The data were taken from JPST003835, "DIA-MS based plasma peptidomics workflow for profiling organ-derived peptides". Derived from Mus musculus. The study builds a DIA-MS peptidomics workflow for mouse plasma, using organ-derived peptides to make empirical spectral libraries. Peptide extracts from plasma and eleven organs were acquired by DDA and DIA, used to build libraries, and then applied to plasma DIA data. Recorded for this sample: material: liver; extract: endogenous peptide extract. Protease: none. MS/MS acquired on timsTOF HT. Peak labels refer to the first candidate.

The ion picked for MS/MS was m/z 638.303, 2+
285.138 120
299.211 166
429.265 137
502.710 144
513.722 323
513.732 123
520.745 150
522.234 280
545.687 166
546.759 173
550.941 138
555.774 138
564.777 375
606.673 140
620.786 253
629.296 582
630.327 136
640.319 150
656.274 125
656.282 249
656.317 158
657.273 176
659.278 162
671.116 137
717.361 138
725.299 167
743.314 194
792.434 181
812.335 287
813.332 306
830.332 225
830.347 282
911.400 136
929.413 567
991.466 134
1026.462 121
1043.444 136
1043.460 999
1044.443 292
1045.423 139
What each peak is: 1043.460: b10, 629.296: prec-H2O++, 929.413: b8, 513.722: b10-NH3++, 812.335: b7-H2O, 830.347: b7, 522.234: b10++, 656.282: b5, 743.314: b6, 725.299: b6-H2O, 911.400: b8-H2O, 991.466: y10, 285.138: b2
Suggested sequence: FHQDQSSVGGLT (99%)
PTMs: none; Calculated mass: 1274.5891 Da; Share of listed intensity explained: 48%; Bond coverage: 6 of 11; Species: Mus musculus; Measured neutral mass: 1274.591 Da; Stretches of unproven order: F1-H2, Q3-Q5, L11-T12